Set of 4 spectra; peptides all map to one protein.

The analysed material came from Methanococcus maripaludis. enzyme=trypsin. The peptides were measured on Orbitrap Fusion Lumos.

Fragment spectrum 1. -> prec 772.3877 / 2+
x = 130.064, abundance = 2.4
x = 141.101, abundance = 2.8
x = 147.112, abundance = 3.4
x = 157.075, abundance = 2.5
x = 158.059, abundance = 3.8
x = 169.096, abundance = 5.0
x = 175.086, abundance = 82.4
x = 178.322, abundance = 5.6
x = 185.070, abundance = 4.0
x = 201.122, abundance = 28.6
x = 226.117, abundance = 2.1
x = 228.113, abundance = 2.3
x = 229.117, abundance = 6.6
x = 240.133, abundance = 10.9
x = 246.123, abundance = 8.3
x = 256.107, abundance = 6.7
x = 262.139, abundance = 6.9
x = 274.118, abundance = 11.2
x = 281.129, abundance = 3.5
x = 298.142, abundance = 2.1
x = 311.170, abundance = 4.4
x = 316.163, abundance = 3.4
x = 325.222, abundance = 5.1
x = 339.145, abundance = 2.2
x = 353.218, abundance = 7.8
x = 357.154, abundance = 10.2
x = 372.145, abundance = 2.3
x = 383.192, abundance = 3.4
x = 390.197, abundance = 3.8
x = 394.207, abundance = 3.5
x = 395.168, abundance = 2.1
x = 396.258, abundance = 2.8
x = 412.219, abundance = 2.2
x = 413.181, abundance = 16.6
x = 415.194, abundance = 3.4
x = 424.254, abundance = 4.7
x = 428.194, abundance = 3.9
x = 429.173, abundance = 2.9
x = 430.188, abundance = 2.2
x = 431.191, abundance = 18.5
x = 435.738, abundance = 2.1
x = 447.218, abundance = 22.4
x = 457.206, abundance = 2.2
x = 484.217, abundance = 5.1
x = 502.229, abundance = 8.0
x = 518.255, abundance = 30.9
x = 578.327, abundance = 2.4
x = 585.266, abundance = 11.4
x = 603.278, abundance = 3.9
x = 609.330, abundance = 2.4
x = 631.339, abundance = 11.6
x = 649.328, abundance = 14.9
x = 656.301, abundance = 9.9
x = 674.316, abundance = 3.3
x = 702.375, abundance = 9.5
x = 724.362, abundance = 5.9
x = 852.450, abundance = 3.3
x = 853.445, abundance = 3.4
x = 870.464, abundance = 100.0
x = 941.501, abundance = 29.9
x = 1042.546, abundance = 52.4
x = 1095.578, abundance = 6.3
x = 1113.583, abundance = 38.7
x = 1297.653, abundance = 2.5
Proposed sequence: DLW[+15.9949]ATAPAAIAGQDK (very likely)
Fragment assignments: 870.464 y9, 1042.546 y11, 1113.583 y12, 518.255 y5, 941.501 y10, 201.122 a2, 447.218 y4, 431.191 b3, 413.181 b3-H2O, 649.328 y13-H2O²⁺, 631.339 y6, 585.266 b5-H2O, 274.118 W[+15.9949]A internal, 240.133 APA internal, 656.301 b6-H2O, 702.375 y7, 246.123 W[+15.9949]A-CO internal, 502.229 b4, 353.218 PAAI internal, 262.139 y2, 229.117 b2, 1095.578 y12-H2O, 484.217 b4-H2O, 169.096 AP internal, 424.254 PAAIA internal, 311.170 APAA internal, 603.278 b5, 390.197 y3, 147.112 y1, 853.445 y9-NH3, 316.163 LW[+15.9949] internal, 852.450 y9-H2O, 674.316 b6, 141.101 AP-CO internal, 1297.653 y13-H2O, 430.188 y4-NH3, 435.738 y9²⁺

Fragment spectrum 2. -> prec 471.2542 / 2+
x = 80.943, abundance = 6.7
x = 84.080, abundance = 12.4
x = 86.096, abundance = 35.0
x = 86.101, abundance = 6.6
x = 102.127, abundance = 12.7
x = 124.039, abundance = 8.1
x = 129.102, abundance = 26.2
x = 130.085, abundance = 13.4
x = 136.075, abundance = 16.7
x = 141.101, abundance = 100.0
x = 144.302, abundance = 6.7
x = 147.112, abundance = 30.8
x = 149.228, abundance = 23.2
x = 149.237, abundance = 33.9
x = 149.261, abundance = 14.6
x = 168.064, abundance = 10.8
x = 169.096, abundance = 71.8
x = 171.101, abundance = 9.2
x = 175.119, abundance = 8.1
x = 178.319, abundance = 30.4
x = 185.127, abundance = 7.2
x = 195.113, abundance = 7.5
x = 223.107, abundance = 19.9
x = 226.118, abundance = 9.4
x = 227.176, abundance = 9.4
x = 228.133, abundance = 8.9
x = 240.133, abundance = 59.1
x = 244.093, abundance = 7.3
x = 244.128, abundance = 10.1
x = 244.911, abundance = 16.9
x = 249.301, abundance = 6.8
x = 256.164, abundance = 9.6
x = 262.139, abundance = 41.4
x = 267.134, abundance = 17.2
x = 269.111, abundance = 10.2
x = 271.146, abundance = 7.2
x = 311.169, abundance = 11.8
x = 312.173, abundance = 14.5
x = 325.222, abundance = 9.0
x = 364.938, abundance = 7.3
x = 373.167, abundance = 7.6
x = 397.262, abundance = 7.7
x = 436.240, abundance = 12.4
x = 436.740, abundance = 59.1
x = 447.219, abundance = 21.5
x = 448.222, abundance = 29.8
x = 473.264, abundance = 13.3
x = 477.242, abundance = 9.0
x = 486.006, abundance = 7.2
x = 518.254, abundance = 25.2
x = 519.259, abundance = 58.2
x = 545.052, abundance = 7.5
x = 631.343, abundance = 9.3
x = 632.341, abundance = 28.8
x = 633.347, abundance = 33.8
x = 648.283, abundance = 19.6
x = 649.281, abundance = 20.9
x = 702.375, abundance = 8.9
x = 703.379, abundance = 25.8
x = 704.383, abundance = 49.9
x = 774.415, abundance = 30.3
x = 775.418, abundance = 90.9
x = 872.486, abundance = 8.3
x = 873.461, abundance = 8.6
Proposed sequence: APAAIAGQDK (near certain)
Fragment assignments: 141.101 a2, 169.096 b2, 240.133 b3, 262.139 y2, 86.096 imm(L/I), 147.112 y1, 129.102 y1-H2O, 518.254 y5, 447.219 y4, 130.085 y1-NH3, 84.080 imm(K-NH3), 311.169 b4, 244.128 y2-H2O, 256.164 AAI internal, 631.343 y6, 702.375 y7, 373.167 y3-NH3

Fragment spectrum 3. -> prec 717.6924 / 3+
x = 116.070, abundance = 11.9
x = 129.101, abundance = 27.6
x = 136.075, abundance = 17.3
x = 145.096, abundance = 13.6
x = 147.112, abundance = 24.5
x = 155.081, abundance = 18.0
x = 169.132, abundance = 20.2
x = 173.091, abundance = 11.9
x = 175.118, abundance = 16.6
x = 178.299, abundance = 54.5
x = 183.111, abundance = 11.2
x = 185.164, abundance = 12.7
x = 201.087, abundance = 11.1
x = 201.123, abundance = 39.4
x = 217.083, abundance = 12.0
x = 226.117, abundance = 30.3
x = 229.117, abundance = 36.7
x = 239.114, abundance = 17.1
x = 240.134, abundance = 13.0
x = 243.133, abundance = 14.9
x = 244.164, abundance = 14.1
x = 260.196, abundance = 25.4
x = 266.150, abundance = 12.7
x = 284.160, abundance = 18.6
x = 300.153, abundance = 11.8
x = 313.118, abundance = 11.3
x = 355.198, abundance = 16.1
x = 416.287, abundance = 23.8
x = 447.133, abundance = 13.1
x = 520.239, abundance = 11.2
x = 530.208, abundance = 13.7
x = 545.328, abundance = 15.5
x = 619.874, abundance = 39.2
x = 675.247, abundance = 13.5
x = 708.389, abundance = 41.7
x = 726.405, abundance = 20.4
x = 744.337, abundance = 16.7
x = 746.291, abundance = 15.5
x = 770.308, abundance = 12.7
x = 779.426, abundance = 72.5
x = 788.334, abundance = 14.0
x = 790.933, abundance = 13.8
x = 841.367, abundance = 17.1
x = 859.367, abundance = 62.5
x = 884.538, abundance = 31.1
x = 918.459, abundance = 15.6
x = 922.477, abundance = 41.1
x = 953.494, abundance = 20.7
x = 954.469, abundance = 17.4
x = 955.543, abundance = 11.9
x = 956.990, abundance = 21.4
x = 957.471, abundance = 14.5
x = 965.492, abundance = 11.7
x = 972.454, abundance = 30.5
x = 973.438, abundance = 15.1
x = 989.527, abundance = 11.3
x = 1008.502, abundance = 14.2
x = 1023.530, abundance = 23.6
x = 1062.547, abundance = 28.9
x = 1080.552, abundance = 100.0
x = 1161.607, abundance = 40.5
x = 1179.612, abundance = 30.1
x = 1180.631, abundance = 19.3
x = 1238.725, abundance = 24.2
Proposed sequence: LDTDDDLAIVGTE[+14.0157]AYEGVIK (very likely)
Fragment assignments: 1080.552 y10, 779.426 y7, 859.367 b8, 708.389 y6, 922.477 y8, 1161.607 y11-H2O, 201.123 a2, 229.117 b2, 972.454 b9, 1179.612 y11, 1062.547 y10-H2O, 129.101 y1-H2O, 260.196 y2, 147.112 y1, 416.287 y4, 1023.530 y9, 136.075 imm(Y), 841.367 b8-H2O, 545.328 y5, 788.334 b7, 675.247 b6, 447.133 DTDD internal, 770.308 b7-H2O, 217.083 DT internal, 300.153 DLA internal

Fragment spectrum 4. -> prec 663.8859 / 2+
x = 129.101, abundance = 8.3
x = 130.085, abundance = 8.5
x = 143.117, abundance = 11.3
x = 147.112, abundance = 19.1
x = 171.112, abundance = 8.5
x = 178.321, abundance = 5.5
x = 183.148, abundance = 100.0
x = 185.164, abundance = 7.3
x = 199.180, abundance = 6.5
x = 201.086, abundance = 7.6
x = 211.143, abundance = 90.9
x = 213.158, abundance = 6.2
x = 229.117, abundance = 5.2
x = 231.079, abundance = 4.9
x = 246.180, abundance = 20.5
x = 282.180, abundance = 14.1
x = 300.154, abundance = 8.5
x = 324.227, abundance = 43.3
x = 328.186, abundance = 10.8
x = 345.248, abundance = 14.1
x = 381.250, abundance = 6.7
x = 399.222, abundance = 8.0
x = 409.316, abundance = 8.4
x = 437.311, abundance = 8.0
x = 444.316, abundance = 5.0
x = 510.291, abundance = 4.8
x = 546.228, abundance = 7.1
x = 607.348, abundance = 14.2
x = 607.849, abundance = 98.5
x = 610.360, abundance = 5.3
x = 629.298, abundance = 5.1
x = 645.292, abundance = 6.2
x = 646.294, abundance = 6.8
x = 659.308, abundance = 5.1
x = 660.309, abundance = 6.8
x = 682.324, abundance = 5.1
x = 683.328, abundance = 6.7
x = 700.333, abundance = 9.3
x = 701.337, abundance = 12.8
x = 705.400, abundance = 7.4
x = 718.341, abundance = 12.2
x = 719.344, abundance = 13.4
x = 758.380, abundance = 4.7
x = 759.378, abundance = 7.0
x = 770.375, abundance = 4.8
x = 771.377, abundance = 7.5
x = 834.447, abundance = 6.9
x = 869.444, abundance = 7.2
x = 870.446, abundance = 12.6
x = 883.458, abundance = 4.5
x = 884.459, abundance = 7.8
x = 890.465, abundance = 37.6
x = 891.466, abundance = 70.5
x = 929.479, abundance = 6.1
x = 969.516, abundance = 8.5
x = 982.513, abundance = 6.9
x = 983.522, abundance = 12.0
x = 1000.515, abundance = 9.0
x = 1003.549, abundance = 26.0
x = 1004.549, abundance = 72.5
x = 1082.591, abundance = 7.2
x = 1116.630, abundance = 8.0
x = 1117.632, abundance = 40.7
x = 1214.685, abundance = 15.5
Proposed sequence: IPLLGQ[+0.9840]EMVVVK (very likely)
Fragment assignments: 183.148 a2, 211.143 b2, 324.227 b3, 890.465 y8, 1003.549 y9, 246.180 y2, 147.112 y1, 607.348 y11²⁺, 345.248 y3, 130.085 y1-NH3, 300.154 LGQ[+0.9840] internal, 409.316 a4, 129.101 y1-H2O, 1116.630 y10, 437.311 b4, 381.250 PLLG internal, 444.316 y4, 510.291 PLLGQ[+0.9840] internal, 883.458 b8

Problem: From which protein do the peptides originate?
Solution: S-layer protein (slp, Q6M088).

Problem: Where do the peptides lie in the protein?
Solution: DLWATAPAAIAGQDK (103-117), APAAIAGQDK (108-117), IPLLGQEMVVVK (251-262), LDTDDDLAIVGTEAYEGVIK (263-282).

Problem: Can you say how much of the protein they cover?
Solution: The peptides include 47 of the 575 residues of the protein (8%).